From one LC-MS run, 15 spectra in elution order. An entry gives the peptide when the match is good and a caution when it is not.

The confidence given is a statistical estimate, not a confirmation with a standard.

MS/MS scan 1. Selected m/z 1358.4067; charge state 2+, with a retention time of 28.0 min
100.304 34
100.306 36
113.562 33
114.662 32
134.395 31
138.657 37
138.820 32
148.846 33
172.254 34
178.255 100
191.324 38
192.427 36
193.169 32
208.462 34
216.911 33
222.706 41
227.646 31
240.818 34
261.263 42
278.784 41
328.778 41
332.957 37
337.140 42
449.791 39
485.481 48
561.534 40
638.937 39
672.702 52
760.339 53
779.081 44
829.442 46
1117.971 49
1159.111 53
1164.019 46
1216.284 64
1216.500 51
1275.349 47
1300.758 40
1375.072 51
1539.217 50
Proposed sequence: unidentified

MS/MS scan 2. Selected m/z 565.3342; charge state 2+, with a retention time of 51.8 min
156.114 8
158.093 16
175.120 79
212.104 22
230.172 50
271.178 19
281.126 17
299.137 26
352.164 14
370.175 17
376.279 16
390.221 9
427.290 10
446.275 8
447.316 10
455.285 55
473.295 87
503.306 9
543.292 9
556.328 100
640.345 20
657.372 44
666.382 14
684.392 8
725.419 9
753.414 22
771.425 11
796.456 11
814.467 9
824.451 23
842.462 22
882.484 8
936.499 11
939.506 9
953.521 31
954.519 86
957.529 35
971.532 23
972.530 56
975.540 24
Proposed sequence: (tmt)-AQEVNALR
Conf.: about even
Peak annotations: y(1)-NH3 = 158.093, y(1) = 175.120, cleaved tag = 230.172, y(2)-NH3 = 271.178, precursor-H2O²⁺ = 556.328, b(4)-NH3 = 640.345, b(4) = 657.372, b(5)-H2O = 753.414, b(5) = 771.425, a(6) = 814.467, b(6)-H2O = 824.451, b(6) = 842.462

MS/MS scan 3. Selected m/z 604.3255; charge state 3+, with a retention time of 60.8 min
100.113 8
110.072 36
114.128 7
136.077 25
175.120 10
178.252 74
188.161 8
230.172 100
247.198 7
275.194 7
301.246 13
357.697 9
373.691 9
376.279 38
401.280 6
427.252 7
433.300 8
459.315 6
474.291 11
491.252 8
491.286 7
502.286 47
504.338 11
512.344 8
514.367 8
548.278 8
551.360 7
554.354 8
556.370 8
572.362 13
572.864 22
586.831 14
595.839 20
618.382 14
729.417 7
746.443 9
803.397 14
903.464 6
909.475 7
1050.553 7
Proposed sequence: (tmt)-TGNPM(ox)GYVQNQK(tmt)
Conf.: highly likely
Calculated mass: 1809.9449 Da
Error: +5.4 ppm
Matched intensity: 43%
Order taken from the database: T1-N3, P4-G6, Y7-V8
Peak annotations: immonium Y = 136.077, cleaved tag = 230.172, y(1) = 376.279, a(3) = 474.291, b(3) = 502.286, y(2) = 504.338, y(3) = 618.382, y(4)-NH3 = 729.417, y(4) = 746.443, b(6) = 803.397

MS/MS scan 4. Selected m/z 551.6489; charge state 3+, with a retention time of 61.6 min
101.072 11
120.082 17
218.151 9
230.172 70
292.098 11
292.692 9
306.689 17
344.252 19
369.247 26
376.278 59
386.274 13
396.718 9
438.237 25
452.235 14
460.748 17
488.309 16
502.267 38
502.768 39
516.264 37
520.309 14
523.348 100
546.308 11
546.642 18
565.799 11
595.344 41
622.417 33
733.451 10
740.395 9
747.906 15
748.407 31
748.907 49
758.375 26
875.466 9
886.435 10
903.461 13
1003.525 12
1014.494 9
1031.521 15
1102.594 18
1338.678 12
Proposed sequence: none found

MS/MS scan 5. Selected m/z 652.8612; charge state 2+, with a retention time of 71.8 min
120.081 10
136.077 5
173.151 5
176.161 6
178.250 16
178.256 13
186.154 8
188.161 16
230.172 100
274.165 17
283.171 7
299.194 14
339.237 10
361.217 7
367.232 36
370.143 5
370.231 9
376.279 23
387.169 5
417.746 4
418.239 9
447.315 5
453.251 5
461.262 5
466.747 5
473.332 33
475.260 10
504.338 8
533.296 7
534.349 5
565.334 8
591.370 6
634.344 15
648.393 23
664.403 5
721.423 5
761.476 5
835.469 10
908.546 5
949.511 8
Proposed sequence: unidentified

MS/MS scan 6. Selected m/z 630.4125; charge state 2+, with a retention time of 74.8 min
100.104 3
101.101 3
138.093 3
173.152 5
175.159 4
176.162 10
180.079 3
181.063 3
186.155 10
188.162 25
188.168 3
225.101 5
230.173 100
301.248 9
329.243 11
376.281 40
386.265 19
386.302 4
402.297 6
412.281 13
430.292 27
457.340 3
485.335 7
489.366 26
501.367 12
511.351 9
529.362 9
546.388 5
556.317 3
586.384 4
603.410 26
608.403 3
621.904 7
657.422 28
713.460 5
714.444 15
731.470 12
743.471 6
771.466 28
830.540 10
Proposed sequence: (tmt)-VTVQNLK(tmt)
Conf.: highly likely
Calculated mass: 1258.8015 Da
Error: +7.1 ppm
Matched intensity: 77%
Order taken from the database: none
Peak annotations: cleaved tag = 230.173, a(1) = 301.248, b(1) = 329.243, y(1) = 376.281, a(2) = 402.297, b(2)-H2O = 412.281, b(2) = 430.292, y(2) = 489.366, a(3) = 501.367, b(3)-H2O = 511.351, b(3) = 529.362, y(3)-NH3 = 586.384, y(3) = 603.410, precursor-NH3²⁺ = 621.904, b(4) = 657.422, y(4)-H2O = 713.460, y(4)-NH3 = 714.444, y(4) = 731.470, a(5) = 743.471, b(5) = 771.466, y(5) = 830.540

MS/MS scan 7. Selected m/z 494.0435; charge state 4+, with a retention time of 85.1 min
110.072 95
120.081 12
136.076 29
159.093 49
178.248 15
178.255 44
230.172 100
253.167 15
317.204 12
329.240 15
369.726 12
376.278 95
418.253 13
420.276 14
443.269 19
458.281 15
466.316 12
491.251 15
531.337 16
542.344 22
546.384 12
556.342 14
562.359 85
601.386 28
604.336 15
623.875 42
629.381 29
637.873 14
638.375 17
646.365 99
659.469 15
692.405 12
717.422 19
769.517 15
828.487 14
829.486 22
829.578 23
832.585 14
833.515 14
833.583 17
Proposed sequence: (tmt)-STLDLRPVYHWK(tmt)
Conf.: almost certain
Calculated mass: 1972.1300 Da
Error: +7.5 ppm
Matched intensity: 60%
Order taken from the database: L5-R6, P7-V8
Peak annotations: immonium H = 110.072, immonium Y = 136.076, immonium W = 159.093, cleaved tag = 230.172, b(1) = 317.204, y(1) = 376.278, b(2) = 418.253, y(8)³⁺ = 443.269, b(6)²⁺ = 458.281, int LRPV = 466.316, b(3) = 531.337, b(8)²⁺ = 556.342, y(2) = 562.359, b(9)²⁺ = 637.873, b(9)²⁺ 13C = 638.375, b(4) = 646.365

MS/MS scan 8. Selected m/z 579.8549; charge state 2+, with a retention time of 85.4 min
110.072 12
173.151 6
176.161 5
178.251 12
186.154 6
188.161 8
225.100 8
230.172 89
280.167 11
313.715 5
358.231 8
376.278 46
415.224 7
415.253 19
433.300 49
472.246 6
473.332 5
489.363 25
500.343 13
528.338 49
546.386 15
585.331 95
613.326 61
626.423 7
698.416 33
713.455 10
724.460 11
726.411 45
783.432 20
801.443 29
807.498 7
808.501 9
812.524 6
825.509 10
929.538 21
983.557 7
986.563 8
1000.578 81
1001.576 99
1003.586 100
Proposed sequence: no confident match

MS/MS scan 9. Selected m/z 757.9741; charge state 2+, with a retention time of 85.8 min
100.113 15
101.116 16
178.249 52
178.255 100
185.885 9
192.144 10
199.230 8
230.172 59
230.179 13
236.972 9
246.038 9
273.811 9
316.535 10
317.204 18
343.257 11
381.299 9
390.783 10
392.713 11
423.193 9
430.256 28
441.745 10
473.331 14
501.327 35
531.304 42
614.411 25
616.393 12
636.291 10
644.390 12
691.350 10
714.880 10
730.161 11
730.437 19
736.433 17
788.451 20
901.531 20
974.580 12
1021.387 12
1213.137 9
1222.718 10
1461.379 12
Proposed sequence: (tmt)-SLAIIGPSGGGK(tmt)
Conf.: more likely than not
Peak annotations: cleaved tag = 230.172, b(1) = 317.204, a(3) = 473.331, b(3) = 501.327, b(4) = 614.411, y(7) = 788.451, y(8) = 901.531

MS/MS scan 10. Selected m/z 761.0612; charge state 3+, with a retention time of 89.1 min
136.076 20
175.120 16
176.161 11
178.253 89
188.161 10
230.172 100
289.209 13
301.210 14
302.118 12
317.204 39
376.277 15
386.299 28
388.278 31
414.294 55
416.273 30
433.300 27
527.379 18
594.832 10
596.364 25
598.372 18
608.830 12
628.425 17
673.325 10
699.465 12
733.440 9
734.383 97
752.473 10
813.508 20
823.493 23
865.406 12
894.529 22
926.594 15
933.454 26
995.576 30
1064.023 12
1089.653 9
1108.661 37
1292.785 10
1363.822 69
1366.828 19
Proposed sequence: unidentified

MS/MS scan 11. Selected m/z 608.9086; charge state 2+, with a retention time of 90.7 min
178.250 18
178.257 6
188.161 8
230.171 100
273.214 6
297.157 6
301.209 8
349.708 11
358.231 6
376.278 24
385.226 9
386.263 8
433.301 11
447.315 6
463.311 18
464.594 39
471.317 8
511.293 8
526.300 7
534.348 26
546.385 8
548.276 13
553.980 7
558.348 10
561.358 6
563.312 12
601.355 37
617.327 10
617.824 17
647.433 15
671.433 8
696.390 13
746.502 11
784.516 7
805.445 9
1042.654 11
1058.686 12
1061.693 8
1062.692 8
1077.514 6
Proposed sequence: (tmt)-LQSLLGK(tmt)
Conf.: more likely than not
Peak annotations: cleaved tag = 230.171, y(1) = 376.278, y(2) = 433.301, b(2) = 471.317, y(3) = 546.385, b(3) = 558.348, b(4) = 671.433, y(5) = 746.502, b(5) = 784.516

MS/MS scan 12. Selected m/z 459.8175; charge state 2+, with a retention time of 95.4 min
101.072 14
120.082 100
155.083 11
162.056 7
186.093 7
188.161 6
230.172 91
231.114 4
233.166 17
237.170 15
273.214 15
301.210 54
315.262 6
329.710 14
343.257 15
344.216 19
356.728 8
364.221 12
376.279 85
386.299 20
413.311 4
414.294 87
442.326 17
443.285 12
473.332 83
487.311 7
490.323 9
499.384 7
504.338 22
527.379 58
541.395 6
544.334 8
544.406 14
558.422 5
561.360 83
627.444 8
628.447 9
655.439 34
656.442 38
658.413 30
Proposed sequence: no confident match

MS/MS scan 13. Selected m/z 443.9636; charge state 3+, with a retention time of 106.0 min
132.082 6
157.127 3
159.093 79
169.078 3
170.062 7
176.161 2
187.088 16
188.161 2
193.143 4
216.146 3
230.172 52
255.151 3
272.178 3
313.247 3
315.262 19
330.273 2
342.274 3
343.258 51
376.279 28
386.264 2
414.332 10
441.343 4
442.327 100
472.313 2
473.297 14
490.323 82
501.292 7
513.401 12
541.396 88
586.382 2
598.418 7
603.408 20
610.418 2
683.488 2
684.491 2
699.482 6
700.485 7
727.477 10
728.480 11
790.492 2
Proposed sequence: (tmt)-IDRLLNK(tmt)
Conf.: about even
Peak annotations: cleaved tag = 230.172, a(1) = 315.262, b(1) = 343.258, y(1) = 376.279, y(2)-H2O = 472.313, y(2)-NH3 = 473.297, y(2) = 490.323, y(3) = 603.408, a(4) = 699.482, b(4) = 727.477

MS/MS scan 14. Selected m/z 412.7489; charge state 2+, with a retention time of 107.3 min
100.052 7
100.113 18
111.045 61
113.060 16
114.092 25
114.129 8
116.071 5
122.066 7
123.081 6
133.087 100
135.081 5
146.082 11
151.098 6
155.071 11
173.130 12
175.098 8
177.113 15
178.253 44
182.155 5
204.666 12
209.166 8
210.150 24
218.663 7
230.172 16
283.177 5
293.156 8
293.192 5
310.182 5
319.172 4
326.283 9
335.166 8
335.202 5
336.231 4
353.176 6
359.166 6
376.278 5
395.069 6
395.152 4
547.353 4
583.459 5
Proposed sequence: none found

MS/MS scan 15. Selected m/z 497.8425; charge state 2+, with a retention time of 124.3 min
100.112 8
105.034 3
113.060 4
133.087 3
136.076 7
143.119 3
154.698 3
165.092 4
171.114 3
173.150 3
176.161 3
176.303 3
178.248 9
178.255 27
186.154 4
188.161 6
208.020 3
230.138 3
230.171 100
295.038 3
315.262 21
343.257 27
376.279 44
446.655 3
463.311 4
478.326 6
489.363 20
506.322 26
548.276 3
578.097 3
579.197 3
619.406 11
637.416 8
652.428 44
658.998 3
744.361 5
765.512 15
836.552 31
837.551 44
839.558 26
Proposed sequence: no reliable match

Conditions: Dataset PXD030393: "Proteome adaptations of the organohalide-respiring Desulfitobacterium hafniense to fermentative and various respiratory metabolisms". The sample was prepared from Desulfitobacterium hafniense DCB-2. Sample details: strain: DCB-2; material: cells; extract: OFF-Gel peptide fraction; fraction: 12. The digestion used trypsin. The spectra come from Orbitrap Fusion Lumos, and fragmentation was by HCD.